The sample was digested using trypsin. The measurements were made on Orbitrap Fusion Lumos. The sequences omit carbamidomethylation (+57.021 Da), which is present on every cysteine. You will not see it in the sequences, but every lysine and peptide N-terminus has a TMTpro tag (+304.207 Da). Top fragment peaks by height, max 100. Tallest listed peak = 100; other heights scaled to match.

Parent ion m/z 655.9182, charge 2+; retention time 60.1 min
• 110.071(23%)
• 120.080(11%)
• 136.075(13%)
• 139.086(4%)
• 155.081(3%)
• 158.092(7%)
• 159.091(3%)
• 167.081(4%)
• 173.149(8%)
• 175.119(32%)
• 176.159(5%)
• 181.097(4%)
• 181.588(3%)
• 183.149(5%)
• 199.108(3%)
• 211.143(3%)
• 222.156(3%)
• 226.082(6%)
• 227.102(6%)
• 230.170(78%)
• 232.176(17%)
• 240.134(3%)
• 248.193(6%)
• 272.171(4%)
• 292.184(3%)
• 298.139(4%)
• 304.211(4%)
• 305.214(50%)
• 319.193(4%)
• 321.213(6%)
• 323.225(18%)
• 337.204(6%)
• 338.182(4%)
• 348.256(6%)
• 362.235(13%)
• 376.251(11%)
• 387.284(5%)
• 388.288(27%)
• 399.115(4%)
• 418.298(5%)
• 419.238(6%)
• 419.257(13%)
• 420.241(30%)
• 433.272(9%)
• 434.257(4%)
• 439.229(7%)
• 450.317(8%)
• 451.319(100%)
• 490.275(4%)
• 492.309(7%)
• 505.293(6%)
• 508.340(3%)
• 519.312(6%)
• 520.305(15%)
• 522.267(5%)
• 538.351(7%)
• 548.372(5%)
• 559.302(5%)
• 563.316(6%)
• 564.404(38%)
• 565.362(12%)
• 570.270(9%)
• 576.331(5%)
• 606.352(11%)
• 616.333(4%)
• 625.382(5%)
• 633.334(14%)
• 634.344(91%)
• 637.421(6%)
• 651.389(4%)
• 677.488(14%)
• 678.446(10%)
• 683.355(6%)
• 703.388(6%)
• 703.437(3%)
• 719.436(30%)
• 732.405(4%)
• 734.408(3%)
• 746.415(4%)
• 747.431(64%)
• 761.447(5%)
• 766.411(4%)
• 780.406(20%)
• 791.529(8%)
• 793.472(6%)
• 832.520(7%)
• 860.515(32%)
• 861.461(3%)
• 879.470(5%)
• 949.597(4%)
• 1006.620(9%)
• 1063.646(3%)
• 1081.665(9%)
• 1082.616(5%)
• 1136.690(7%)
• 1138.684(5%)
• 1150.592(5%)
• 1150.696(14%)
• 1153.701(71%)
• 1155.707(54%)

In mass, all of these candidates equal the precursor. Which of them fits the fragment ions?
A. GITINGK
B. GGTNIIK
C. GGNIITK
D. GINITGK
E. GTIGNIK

GGTNIIK, listed as B.

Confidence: very strong
Fragment annotation: 451.32 is y1; 634.34 is b4; 747.43 is b5; 305.21 is tag ion; 564.40 is y2; 860.52 is b6; 719.44 is a5; 520.31 is b3; 677.49 is y3; 362.24 is b1; 419.26 is b2; 606.35 is a4; 791.53 is y4; 832.52 is a6; 492.31 is a3; 949.60 is y6; 616.33 is b4-H2O